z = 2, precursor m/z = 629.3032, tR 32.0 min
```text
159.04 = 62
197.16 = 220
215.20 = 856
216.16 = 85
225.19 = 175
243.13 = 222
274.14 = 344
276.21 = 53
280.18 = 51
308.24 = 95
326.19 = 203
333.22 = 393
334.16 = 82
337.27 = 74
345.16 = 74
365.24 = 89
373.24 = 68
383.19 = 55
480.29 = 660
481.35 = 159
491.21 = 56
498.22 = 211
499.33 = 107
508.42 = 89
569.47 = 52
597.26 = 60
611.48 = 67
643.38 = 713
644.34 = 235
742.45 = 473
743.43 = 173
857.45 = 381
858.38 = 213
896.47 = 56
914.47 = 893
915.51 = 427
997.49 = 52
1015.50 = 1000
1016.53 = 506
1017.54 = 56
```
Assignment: ELTGDVYFGEK [near certain, 99%]
Molecular formula: C57H84N12O20
Precursor mass error: -0.5 ppm
Matched intensity: 85%
Bond coverage: 8 of 10
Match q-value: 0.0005
Labelled peaks:
```text
159.04 = 62 "unknown"
197.16 = 220 "unknown"
215.20 = 856 "a2"
216.16 = 85 "unknown"
225.19 = 175 "b2-H2O"
243.13 = 222 "b2"
274.14 = 344 "unknown"
276.21 = 53 "y2"
280.18 = 51 "unknown"
308.24 = 95 "unknown"
326.19 = 203 "b3-H2O"
333.22 = 393 "y3"
334.16 = 82 "unknown"
337.27 = 74 "unknown"
345.16 = 74 "unknown"
365.24 = 89 "unknown"
373.24 = 68 "a4"
383.19 = 55 "b4-H2O"
480.29 = 660 "y4"
481.35 = 159 "y4 isotope"
491.21 = 56 "unknown"
498.22 = 211 "b5-H2O"
499.33 = 107 "unknown"
508.42 = 89 "y9++"
569.47 = 52 "unknown"
597.26 = 60 "b6-H2O"
611.48 = 67 "unknown"
643.38 = 713 "y5"
644.34 = 235 "y5 isotope"
742.45 = 473 "y6"
743.43 = 173 "y6 isotope"
857.45 = 381 "y7"
858.38 = 213 "y7 isotope"
896.47 = 56 "y8-H2O"
914.47 = 893 "y8"
915.51 = 427 "y8 isotope"
997.49 = 52 "y9-H2O"
1015.50 = 1000 "y9"
1016.53 = 506 "y9 isotope"
1017.54 = 56 "unknown"
```

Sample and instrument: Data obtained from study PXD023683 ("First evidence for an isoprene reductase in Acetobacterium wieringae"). Sample conditions: organism: enrichment culture (Acetobacterium wieringae and Comamonas sp.); material: cells; medium: H2/bicarbonate minimal medium; treatment: no isoprene; time: 10 days. Enzyme used for proteolysis: trypsin. The fragmentation method was HCD, and the measurements were made on Orbitrap Fusion Lumos. Expect fragment mass errors of up to 0.5 m/z.